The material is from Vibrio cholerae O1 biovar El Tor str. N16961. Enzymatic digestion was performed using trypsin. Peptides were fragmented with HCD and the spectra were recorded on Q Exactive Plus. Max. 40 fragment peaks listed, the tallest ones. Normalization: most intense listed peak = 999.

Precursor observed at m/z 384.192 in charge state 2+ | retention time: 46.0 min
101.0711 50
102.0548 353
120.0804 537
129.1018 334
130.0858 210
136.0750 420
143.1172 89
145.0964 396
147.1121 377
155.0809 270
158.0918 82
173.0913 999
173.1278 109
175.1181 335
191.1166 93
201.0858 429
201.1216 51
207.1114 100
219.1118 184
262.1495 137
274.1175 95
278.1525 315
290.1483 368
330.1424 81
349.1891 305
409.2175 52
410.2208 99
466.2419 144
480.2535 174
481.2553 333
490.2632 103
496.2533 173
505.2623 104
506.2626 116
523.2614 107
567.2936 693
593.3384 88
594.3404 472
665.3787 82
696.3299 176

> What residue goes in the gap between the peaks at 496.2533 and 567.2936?
A gap of 71.0403 fits alanine (A), residue mass 71.0371.

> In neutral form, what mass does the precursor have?
766.369 Da [(m/z − 1.00728) × 2].

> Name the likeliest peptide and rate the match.
AEAFAMK
Estimated confidence: near certain

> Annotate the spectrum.
147.11 y1; 278.15 y2; 349.19 y3; 496.25 y4; 567.29 y5; 696.33 y6; 201.09 b2; 129.10 y1-H2O; 130.09 y1-NH3; 173.09 a2; 191.12 int. AF-CO; 219.11 int. AF; 290.15 int. AFA; 102.05 immonium E; 120.08 immonium F